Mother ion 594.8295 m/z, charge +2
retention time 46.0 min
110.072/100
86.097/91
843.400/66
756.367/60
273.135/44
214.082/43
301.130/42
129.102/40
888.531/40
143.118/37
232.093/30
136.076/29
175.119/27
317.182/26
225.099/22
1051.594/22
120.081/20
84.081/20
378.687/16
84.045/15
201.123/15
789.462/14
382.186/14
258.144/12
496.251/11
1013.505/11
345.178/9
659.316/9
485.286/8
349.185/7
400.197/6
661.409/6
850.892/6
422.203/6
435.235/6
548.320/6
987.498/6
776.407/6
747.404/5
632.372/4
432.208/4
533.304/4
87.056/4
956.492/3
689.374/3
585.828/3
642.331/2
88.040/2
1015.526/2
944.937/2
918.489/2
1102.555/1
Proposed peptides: {"HYVQLLYPR": 0.99}
Modified residues: none; Theoretical neutral mass: 1187.6451 Da; Explained intensity: 47%; Bond coverage: 7 of 8; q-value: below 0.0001; From protein: BEN domain-containing protein 3 (Bend3, Q6PAL0)
Explained peaks: 175.119 [y1], 435.235 [y3], 548.320 [y4], 661.409 [y5], 789.462 [y6], 888.531 [y7], 1051.594 [y8], 301.130 [b2], 400.197 [b3], 382.186 [b3-H2O], 273.135 [a2], 585.828 [parent-H2O(2+)], 84.045 [immonium Q-NH3], 86.097 [immonium L/I], 110.072 [immonium H], 136.076 [immonium Y]
Looks chimeric with: SSGISPYFSSR (2+), giving 232.093 [b3], 345.178 [b4], 349.185 [y3], 432.208 [b5], 496.251 [y4], 659.316 [y5], 756.367 [y6], 843.400 [y7], 1013.505 [y9]

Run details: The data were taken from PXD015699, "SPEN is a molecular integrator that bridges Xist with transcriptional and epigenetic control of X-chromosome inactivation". Sample species: Mus musculus. Experimental condition: material: nuclear extract; extract: GFP-trap immunoprecipitate. Protease used: trypsin. Peptides were fragmented with HCD and the spectra were recorded on Q Exactive HF-X.